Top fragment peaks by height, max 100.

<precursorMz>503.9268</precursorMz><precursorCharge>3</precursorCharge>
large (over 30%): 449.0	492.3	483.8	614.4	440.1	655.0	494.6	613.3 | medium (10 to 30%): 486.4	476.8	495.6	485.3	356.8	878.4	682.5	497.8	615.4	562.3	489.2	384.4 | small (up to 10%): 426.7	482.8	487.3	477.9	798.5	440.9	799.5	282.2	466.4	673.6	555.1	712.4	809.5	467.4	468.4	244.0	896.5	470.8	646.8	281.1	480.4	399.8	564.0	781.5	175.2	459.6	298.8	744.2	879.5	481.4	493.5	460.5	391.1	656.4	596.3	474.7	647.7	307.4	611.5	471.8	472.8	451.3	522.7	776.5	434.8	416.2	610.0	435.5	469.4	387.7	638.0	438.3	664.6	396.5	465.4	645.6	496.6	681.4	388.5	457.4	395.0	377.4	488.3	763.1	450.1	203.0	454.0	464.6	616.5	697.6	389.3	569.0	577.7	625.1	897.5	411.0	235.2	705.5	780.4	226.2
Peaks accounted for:
mz,ion
613.3,y5
712.4,y6
896.5,y8
449.0,y8^2
384.4,b4
485.3,b5
614.4,b6
798.5,b8
682.5,b13^2 or y13-H2O^2
615.4,b6 isotope
Proposed sequence: KAAITEPSVM[Oxidation]M[Oxidation]TAK
Confidence: secure, 99%
Monoisotopic mass: 1508.7579 Da; Precursor error: +0.5 ppm; Matched intensity: 27%; Bond coverage: 5 of 13; Order not fixed by the main ion series: K1-I4, P7-S8, M10-K14

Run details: Species in the dataset: Bathymodiolus thermophilus and Bathymodiolus azoricus. Sample details: material: gill tissue. Digestion was done with trypsin. Fragment tolerance: 0.5 m/z.